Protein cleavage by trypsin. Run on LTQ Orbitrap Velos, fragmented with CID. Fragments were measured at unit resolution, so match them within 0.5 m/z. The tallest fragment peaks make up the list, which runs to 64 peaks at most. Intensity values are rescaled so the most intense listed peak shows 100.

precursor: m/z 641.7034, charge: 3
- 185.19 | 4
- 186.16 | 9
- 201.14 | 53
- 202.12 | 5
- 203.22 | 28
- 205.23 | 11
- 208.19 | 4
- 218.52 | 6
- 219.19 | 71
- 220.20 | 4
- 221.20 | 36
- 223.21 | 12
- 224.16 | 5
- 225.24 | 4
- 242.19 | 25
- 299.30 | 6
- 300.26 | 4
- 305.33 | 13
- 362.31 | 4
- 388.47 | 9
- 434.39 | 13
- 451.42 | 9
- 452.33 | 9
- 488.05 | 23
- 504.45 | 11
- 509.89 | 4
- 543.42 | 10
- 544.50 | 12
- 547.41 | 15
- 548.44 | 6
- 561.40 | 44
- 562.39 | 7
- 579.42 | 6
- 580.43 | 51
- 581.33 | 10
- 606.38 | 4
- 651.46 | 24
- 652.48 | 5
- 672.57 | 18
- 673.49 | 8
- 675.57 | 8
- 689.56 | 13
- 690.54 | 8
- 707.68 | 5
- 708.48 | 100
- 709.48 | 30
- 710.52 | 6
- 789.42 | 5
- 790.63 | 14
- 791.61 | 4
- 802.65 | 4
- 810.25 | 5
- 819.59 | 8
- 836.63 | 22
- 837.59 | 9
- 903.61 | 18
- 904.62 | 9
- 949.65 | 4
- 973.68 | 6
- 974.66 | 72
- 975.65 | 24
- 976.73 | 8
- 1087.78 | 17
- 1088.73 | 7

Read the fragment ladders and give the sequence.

A precursor at m/z 641.7034 with charge 3+ means a neutral mass of 1922.088 Da.

Beginning at water plus a proton (19.018), read the y ions from the C-terminus:
y2 580.43: +561.41 = a gap consistent with E + K(+304.21)
y3 651.46: +71.03 = A
y4 708.48: +57.02 = G
y5 836.63: +128.15 = Q
y6 949.65: +113.02 = L/I
Beyond the last y ion, up to the whole peptide (MH+): 973.45 = a gap that this step does not resolve

b series, reading in from the N-terminus, initial value a proton (1.007):
b1 434.39: +433.38 = E with the terminal +304.21
b2 547.41: +113.02 = L/I
b3 675.57: +128.16 = Q
b4 790.63: +115.06 = D
b5 903.61: +112.98 = L/I
b6 974.66: +71.05 = A
b7 1087.78: +113.12 = L/I

That gives [iTRAQ8plex]-ELQDLALQGA[561.41 Da]; these steps do not settle the rest. L is written for L/I.

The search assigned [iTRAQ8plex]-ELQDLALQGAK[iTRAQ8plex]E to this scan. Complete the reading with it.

The gap of 561.41 is K[iTRAQ8plex]E, calculated 561.343.
Calculated mass 1922.093 Da; observed 1922.088 Da.

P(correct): 0.99
Explained peaks: 580.43 y2, 651.46 y3, 708.48 y4, 836.63 y5, 949.65 y6, 434.39 b1, 547.41 b2, 675.57 b3, 790.63 b4, 903.61 b5, 974.66 b6, 488.05 b6++, 1087.78 b7, 544.50 b7++, 672.57 b10++, 819.59 y5-NH3, 548.44 b2 isotope, 581.33 y2 isotope, 652.48 y3 isotope, 709.48 y4 isotope, 791.61 b4 isotope, 837.59 y5 isotope, 904.62 b5 isotope, 975.65 b6 isotope, 1088.73 b7 isotope